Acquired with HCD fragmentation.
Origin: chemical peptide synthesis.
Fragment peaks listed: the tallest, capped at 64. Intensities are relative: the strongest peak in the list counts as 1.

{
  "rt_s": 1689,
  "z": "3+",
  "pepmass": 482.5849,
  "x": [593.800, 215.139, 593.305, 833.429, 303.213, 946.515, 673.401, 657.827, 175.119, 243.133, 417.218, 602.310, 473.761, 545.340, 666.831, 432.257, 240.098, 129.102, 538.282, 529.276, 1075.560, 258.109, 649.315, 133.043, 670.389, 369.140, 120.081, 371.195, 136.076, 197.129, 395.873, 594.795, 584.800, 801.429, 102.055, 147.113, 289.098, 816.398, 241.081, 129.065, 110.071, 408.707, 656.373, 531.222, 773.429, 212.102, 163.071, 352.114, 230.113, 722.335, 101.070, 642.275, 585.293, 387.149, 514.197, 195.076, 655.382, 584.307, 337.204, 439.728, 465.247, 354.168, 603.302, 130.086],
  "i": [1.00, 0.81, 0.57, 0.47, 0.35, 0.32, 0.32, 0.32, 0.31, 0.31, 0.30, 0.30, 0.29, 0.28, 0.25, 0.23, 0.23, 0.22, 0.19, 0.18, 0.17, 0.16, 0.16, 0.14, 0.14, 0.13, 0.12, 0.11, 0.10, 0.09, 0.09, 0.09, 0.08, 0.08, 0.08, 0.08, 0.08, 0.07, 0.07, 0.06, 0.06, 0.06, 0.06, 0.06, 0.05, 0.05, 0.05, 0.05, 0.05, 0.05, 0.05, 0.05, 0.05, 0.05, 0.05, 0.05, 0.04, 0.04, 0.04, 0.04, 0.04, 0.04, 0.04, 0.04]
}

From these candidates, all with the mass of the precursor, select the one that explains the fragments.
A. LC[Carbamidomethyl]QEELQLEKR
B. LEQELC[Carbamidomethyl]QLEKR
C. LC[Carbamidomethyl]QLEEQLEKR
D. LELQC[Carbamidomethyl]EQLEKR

The answer is LEQELC[Carbamidomethyl]QLEKR, option B. The counts of b and y ions that match are 8 for A, 16 for B, 7 for C and 9 for D.

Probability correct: 99%
Marked peaks: {"593.80": "y(9)-NH3++", "215.14": "a(2)", "593.31": "y(9)-H2O++", "833.43": "y(6)", "303.21": "y(2)", "946.52": "y(7)", "673.40": "y(5)", "657.83": "y(10)-H2O++", "175.12": "y(1)", "243.13": "b(2)", "417.22": "y(6)++", "602.31": "y(9)++", "473.76": "y(7)++", "545.34": "y(4)", "666.83": "y(10)++", "432.26": "y(3)", "240.10": "int(EQ-H2O)", "538.28": "y(8)++", "529.28": "y(8)-H2O++", "1075.56": "y(8)", "258.11": "int(EQ)", "133.04": "imm(C(cam))", "369.14": "int(EQE-H2O)", "371.20": "b(3)", "102.06": "imm(E)", "289.10": "int(C[Carbamidomethyl]Q)", "816.40": "y(6)-NH3", "408.71": "y(6)-NH3++", "656.37": "y(5)-NH3", "531.22": "int(QELC[Carbamidomethyl])", "230.11": "int(EQ-CO)", "101.07": "imm(Q)", "387.15": "int(EQE)", "655.38": "y(5)-H2O", "337.20": "y(5)++", "465.25": "y(7)-NH3++", "354.17": "b(3)-NH3"}